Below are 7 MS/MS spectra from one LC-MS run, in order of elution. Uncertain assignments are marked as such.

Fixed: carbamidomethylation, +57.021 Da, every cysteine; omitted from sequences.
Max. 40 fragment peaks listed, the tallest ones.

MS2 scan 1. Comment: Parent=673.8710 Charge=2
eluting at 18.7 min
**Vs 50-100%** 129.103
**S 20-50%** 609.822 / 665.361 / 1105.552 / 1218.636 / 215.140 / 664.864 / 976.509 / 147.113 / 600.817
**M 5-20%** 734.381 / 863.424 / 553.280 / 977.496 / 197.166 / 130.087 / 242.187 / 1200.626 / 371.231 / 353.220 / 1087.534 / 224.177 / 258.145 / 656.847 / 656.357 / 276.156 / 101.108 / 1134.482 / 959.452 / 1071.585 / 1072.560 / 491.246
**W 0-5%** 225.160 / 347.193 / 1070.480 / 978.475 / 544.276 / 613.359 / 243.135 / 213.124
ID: KLELESRGSAEK
Chance of being right: 99%
Modifications: none; Precursor mass error: +5.4 ppm
Labelled peaks: a1 101.108, y1-H2O 129.103, y1-NH3 130.087, y1 147.113, int. LE-CO 215.140, b2-H2O 224.177, b2-NH3 225.160, b2 242.187, int. LE 243.135, y2-H2O 258.145, y2 276.156, y3 347.193, b3-H2O 353.220, b3 371.231, y5 491.246, y10-H2O^2 544.276, y10^2 553.280, b11^2 600.817, y11^2 609.822, b5 613.359, p-H2O^2 664.864, p-NH3^2 665.361, y7 734.381, y8 863.424, y9 976.509, b10 1071.585, y10-H2O 1087.534, y10 1105.552, b11 1200.626, y11 1218.636

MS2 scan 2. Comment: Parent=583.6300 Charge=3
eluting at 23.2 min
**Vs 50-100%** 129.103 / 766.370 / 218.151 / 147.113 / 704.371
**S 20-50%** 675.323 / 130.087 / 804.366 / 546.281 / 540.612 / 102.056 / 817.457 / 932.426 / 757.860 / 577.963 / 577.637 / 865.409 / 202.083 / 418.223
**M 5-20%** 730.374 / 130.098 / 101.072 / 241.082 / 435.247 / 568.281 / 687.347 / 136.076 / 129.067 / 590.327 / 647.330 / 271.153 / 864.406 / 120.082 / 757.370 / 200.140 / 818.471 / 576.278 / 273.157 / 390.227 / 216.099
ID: RNFQEEQINTRDAK
Chance of being right: 99%
Modifications: none; Precursor mass error: +4.6 ppm
Labelled peaks: Imm-Q 101.072, Imm-E 102.056, Imm-F 120.082, y1-H2O 129.103, y1-NH3 130.087, y1 147.113, y2-H2O 200.140, int. NT 216.099, y2 218.151, b2 271.153, a3 390.227, b3 418.223, b4 546.281, y5 590.327, a5 647.330, b5 675.323, y6-NH3 687.347, y6 704.371, b12-H2O^2 757.370, b12-NH3^2 757.860, b12^2 766.370, b6 804.366, y7 817.457, b7 932.426

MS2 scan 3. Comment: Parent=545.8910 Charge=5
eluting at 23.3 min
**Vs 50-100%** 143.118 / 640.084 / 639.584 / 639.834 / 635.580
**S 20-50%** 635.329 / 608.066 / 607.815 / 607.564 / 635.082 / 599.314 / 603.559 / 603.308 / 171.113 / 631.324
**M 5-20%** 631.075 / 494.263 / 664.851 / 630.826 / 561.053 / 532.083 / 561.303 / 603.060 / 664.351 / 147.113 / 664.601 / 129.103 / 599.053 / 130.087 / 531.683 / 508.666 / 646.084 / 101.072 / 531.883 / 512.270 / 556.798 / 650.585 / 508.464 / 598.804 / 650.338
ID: AVQADQERERQRRLEVEREAEK
Chance of being right: 60%
Labelled peaks: Imm-Q 101.072, y1-H2O 129.103, y1-NH3 130.087, a2 143.118, y1 147.113, b2 171.113, y21^5 531.683, y21^5 M+1 531.883, y21^5 M+2 532.083

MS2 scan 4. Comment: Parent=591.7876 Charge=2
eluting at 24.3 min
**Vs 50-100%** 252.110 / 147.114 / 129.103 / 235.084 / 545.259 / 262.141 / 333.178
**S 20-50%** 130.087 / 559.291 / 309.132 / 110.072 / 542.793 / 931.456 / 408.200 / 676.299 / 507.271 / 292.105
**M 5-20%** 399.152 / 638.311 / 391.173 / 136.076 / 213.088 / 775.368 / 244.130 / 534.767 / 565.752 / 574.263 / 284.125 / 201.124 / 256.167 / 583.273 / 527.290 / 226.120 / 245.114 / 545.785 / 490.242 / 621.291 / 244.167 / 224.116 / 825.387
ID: NHGVVMPDAN(deam)K
Chance of being right: 99%
Modifications: deamidation on N10; Precursor mass error: +9.1 ppm
Labelled peaks: Imm-H 110.072, y1-H2O 129.103, y1-NH3 130.087, y1 147.114, int. PD 213.088, a2 224.116, b2-NH3 235.084, y2-H2O 244.130, y2-NH3 245.114, b2 252.110, int. GVV 256.167, y2 262.141, int. PDA 284.125, b3-NH3 292.105, b3 309.132, y3 333.178, b4-NH3 391.173, int. PDAN(deam) 399.152, b4 408.200, b5-NH3 490.242, b5 507.271, y10^2 534.767, y5 545.259, p-NH3^2 583.273, b6 638.311, y6 676.299, y7 775.368, y9 931.456

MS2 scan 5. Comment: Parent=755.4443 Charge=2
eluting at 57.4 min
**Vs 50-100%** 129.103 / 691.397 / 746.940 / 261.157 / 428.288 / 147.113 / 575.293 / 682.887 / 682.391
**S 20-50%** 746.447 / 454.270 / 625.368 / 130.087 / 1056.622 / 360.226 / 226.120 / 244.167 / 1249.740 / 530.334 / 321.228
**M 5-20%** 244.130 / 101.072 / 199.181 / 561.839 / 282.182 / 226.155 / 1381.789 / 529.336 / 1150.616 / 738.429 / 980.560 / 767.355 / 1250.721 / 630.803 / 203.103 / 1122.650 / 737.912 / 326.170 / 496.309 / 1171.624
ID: KPIDQRLEGIVNK
Chance of being right: 99%
Modifications: none; Precursor mass error: +4.3 ppm
Labelled peaks: Imm-Q 101.072, y1-H2O 129.103, y1-NH3 130.087, y1 147.113, b2 226.155, y2-NH3 244.130, y2 261.157, b3-H2O 321.228, int. PID 326.170, y3 360.226, b4 454.270, y5 530.334, b11^2 625.368, b12^2 682.391, y12-NH3^2 682.887, y12^2 691.397, b6 738.429, p-H2O^2 746.447, p-NH3^2 746.940, b8 980.560, y9 1056.622, b11 1249.740, y12 1381.789

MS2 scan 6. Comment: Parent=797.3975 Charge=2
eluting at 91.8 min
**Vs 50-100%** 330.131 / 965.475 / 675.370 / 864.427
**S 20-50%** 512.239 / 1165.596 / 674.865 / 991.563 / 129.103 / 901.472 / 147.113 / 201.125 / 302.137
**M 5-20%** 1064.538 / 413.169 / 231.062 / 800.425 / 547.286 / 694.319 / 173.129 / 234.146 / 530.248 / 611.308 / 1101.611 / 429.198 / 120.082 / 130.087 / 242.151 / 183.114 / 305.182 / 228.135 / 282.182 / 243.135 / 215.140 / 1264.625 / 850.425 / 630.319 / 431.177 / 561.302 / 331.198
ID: DDVVTVTGLM(ox)NQASK
Chance of being right: 99%
Modifications: oxidation on M10; Precursor mass error: +5.6 ppm
Labelled peaks: y1-H2O 129.103, y1-NH3 130.087, y1 147.113, int. VT-CO 173.129, int. VT-H2O 183.114, int. VT 201.125, b2 231.062, y2 234.146, a3 302.137, y3 305.182, b3 330.131, b4 429.198, b5-H2O 512.239, b5 530.248, y5 547.286, b6-H2O 611.308, y6-CH4SO 630.319, y6 694.319, y8-CH4SO 800.425, y8 864.427, y9-CH4SO 901.472, y9 965.475, y10 1064.538, y11 1165.596

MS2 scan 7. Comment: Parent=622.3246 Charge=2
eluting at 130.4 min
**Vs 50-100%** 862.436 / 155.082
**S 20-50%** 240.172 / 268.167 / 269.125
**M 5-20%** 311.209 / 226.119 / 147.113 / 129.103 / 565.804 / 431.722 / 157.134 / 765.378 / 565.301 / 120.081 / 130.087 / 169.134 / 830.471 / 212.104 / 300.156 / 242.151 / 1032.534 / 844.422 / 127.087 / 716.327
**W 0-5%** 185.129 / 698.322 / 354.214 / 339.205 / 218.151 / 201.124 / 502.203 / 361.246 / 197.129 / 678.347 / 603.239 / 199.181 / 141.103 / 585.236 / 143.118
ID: (carb)-APGIPSGMETLK
Chance of being right: 99%
Modifications: carbamylation on the N-terminus; Precursor mass error: +5.5 ppm
Labelled peaks: int. PG-CO 127.087, y1-H2O 129.103, y1-NH3 130.087, y1 147.113, int. PG 155.082, b2 212.104, int. PGI 268.167, b3 269.125, y3 361.246, y8^2 431.722, y11^2 565.301, y11^2 M+1 565.804, y6 678.347, y7 765.378, y8-H2O 844.422, y8 862.436, y10 1032.534

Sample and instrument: The sample analysed here came from Homo sapiens. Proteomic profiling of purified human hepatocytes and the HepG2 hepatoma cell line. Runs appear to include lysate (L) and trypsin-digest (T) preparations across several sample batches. Experimental condition: method: Q Exactive, LC-MS/MS. Proteins were proteolysed with trypsin. MS2 fragmentation method: HCD.